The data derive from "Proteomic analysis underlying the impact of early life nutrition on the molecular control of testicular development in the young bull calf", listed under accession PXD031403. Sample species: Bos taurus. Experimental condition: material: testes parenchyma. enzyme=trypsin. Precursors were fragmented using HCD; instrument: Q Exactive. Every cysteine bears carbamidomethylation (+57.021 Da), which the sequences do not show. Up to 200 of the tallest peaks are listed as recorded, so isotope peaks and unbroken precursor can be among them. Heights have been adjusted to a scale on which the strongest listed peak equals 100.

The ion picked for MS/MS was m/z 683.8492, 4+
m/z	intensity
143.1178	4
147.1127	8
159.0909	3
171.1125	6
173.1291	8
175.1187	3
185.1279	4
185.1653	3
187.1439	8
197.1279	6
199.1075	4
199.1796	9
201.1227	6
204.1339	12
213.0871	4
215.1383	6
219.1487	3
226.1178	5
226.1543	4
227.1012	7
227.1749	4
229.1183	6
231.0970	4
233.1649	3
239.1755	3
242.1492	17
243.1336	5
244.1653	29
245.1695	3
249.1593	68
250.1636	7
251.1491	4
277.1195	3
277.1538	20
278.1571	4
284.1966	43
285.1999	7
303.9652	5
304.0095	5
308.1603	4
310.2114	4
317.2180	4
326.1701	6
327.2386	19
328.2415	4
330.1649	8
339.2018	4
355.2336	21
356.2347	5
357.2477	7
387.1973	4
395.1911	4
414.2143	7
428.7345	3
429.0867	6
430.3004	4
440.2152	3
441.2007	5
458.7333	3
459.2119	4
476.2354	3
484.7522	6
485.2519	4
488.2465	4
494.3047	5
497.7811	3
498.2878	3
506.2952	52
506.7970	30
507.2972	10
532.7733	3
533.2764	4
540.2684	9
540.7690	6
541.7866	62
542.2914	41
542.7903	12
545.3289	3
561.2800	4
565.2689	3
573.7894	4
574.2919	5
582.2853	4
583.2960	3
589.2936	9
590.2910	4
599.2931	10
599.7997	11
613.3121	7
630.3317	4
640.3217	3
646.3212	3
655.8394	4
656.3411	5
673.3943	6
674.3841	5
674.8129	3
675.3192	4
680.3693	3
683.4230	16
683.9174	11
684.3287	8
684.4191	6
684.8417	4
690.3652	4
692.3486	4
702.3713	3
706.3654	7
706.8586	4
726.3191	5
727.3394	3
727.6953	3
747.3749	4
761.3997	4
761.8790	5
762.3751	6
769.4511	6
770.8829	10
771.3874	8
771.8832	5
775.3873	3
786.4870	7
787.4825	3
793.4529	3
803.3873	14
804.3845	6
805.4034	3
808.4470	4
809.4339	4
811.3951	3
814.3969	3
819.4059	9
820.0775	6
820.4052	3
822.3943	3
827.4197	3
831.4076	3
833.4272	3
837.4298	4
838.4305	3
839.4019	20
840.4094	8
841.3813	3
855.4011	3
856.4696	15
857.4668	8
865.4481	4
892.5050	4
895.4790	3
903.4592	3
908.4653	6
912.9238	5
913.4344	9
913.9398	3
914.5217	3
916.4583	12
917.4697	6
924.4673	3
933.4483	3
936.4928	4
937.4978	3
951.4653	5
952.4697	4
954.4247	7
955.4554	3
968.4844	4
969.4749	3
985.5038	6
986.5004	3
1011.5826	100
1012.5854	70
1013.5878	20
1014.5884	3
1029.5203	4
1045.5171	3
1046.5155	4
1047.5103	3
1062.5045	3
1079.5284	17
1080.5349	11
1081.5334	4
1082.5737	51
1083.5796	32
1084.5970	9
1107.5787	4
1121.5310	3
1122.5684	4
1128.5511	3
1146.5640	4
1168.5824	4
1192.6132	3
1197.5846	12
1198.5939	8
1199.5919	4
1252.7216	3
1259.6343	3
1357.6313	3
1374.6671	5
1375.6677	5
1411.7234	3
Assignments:
m/z 147.1127: y1
m/z 226.1543: y2-H2O
m/z 244.1653: y2
m/z 245.1695: y2 13C
m/z 249.1593: a2
m/z 250.1636: a2 13C
m/z 277.1538: b2
m/z 278.1571: b2 13C
m/z 326.1701: LDP internal
m/z 330.1649: TLD internal
m/z 357.2477: y3
m/z 414.2143: YLH internal
m/z 428.7345: y7++
m/z 440.2152: b3
m/z 476.2354: b7++
m/z 484.7522: y8-NH3++
m/z 485.2519: y8-NH3++ 13C
m/z 494.3047: y4
m/z 532.7733: y9-H2O++
m/z 533.2764: y9-NH3++
m/z 540.2684: b8++
m/z 540.7690: b8++ 13C
m/z 541.7866: y9++
m/z 542.2914: y9++ 13C
m/z 542.7903: y9++ 13C2
m/z 561.2800: YLHF internal
m/z 599.2931: y10++
m/z 599.7997: y10++ 13C
m/z 655.8394: y11++
m/z 656.3411: y11++ 13C
m/z 690.3652: b5
m/z 706.3654: y12++
m/z 726.3191: PESFQH internal
m/z 761.8790: y13-H2O++
m/z 762.3751: y13-NH3++
m/z 770.8829: y13++
m/z 771.3874: y13++ 13C
m/z 771.8832: y13++ 13C2
m/z 809.4339: a6
m/z 819.4059: y20+++
m/z 827.4197: y14++
m/z 837.4298: b6
m/z 838.4305: b6 13C
m/z 856.4696: y7
m/z 857.4668: y7 13C
m/z 933.4483: b7-H2O
m/z 951.4653: b7
m/z 952.4697: b7 13C
m/z 968.4844: y8-NH3
m/z 985.5038: y8
m/z 986.5004: y8 13C
m/z 1062.5045: b8-NH3
m/z 1079.5284: b8
m/z 1080.5349: b8 13C
m/z 1081.5334: b8 13C2
m/z 1082.5737: y9
m/z 1083.5796: y9 13C
m/z 1192.6132: b9
m/z 1197.5846: y10
m/z 1198.5939: y10 13C
m/z 1199.5919: y10 13C2
m/z 1411.7234: y12
Rank 1: YLYLHFNQIETLDPESFQHLPK
ID confidence: 99%
Other contenders: none in contention
Modifications: none | Elemental formula: C129H186N30O36 | Monoisotopic mass: 2731.3646 Da | Mass error: +1.1 ppm | Bond coverage: 17 of 21 | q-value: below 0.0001 | Organism: Bos taurus
Probably co-isolated: LGIAPQIQDLLGK, 2+, precursor 683.41. Ions: b2 171.1125, y2 204.1339, b3 284.1966, y3 317.2180, b4 355.2336, y4 430.3004, y5 545.3289, y8 914.5217, y9 1011.5826, y12 1252.7216